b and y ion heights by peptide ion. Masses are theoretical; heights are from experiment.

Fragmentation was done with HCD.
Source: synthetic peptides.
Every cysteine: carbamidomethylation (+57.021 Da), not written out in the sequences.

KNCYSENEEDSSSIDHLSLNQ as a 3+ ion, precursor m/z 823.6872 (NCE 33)
147.076	999	y1
243.145	62	b2
261.119	308	y2
374.203	38	y3
403.176	85	b3
513.203	53	b8++
566.239	74	b4
653.271	78	b5
782.314	125	b6
826.405	38	y7
896.357	111	b7
948.371	68	b16++
1004.913	36	b17++
1025.399	92	b8
1048.429	51	b18++

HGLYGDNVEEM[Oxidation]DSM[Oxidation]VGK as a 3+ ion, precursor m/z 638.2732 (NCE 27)
147.113	44	y1
195.088	28	b2
204.134	307	y2
264.632	11	b5++
303.203	128	y3
308.172	71	b3
322.145	34	b6++
379.167	78	b7++
400.170	68	y7++
428.701	125	b8++
450.238	48	y4
464.691	43	y8++
471.235	163	b4
493.222	34	b9++
528.257	81	b5
529.212	21	y9++
537.270	131	y5
557.744	15	b10++
578.747	26	y10++
631.261	14	b11++
643.283	226	b6
652.297	230	y6
688.775	10	b12++
732.291	32	b13++
757.326	999	b7
799.332	221	y7
805.809	10	b14++
856.395	388	b8
928.375	329	y8
985.437	162	b9
1057.418	318	y9
1114.480	62	b10
1156.486	11	y10
1261.515	8	b11
1376.542	6	b12
1463.574	5	b13
1610.610	3	b14

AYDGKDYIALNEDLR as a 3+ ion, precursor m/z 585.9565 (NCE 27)
175.119	66	y1
235.108	136	b2
288.203	417	y2
323.661	46	y5++
350.135	43	b3
380.203	96	y6++
403.230	131	y3
407.174	15	b7++
415.722	13	y7++
463.716	38	b8++
499.235	51	b9++
532.273	223	y4
535.251	47	b5
555.777	8	b10++
646.315	999	y5
650.278	67	b6
675.357	17	y11++
677.320	12	b12++
703.867	52	y12++
759.400	478	y6
761.381	295	y13++
813.341	435	b7
830.437	520	y7
842.912	42	y14++
926.425	260	b8
943.521	51	y8
997.463	413	b9
1106.584	21	y9
1110.547	29	b10
1221.611	34	y10